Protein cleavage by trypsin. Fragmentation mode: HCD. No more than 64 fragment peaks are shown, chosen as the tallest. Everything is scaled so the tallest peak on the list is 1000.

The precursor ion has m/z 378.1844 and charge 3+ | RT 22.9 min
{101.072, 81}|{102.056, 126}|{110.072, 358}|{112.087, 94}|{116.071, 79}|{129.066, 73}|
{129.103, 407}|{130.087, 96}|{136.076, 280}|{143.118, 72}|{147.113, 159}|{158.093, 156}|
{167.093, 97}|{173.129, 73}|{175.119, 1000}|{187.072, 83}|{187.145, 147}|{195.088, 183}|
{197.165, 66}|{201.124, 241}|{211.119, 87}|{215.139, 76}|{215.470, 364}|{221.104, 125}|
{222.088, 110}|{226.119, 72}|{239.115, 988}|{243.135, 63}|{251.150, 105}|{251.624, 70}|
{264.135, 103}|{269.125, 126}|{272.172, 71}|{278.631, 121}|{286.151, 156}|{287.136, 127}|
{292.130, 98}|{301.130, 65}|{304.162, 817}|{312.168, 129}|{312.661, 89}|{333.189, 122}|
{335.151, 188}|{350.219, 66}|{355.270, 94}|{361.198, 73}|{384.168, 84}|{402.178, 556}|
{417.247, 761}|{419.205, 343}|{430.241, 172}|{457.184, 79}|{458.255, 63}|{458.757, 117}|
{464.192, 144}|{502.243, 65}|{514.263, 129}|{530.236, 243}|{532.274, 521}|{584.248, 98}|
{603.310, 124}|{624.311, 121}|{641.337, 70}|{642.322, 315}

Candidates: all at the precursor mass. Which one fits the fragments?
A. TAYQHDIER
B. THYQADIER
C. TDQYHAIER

B. Compare the matched b and y ions: 4 for A, 8 for B and 3 for C.

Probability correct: 0.99
Labelled peaks:
- 175.119: y1
- 239.115: b2
- 304.162: y2
- 417.247: y3
- 402.178: b3
- 532.274: y4
- 110.072: imm. H
- 136.076: imm. Y
- 530.236: b4
- 286.151: y2-H2O
- 158.093: y1-NH3
- 514.263: y4-H2O
- 287.136: y2-NH3
- 102.056: imm. E
- 221.104: b2-H2O
- 603.310: y5
- 264.135: internal YQ-CO
- 292.130: internal YQ
- 584.248: b5-NH3
- 112.087: imm. R-NH3
- 211.119: a2
- 384.168: b3-H2O
- 187.072: internal AD
- 101.072: imm. Q
- 215.139: internal IE-CO
- 502.243: a4
- 301.130: internal HY
- 243.135: internal IE